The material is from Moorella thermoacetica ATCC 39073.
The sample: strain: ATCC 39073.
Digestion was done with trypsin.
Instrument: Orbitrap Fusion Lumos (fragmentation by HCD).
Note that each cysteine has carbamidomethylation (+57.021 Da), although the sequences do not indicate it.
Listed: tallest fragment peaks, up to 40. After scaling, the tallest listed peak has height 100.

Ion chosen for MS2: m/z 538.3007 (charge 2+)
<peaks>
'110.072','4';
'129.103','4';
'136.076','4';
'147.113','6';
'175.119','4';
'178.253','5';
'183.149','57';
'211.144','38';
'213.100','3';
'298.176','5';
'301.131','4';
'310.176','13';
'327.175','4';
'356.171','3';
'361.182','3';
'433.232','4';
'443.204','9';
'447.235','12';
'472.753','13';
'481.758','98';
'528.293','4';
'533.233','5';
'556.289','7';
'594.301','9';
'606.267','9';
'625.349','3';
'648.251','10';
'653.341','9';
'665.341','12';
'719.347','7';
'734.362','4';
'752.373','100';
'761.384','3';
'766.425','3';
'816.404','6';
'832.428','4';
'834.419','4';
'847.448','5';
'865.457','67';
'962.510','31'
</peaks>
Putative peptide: LPLSAFHYK
Reliability: high
PTMs: none
Chemical formula: C53H78N12O12
Calculated mass: 1074.5862 Da
Precursor mass error: +0.6 ppm
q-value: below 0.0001
Order not fixed by the main ion series: none
Peaks accounted for: 110.072 imm(H); 129.103 y1-H2O; 136.076 imm(Y); 147.113 y1; 183.149 a2; 211.144 b2; 298.176 internal PLS; 301.131 internal HY; 310.176 y2; 356.171 internal AFH; 433.232 y7 2+; 443.204 internal SAFH; 447.235 y3; 472.753 y8-H2O 2+; 481.758 y8 2+; 594.301 y4; 653.341 internal PLSAFH; 665.341 y5; 734.362 y6-H2O; 752.373 y6; 766.425 b7; 847.448 y7-H2O; 865.457 y7; 962.510 y8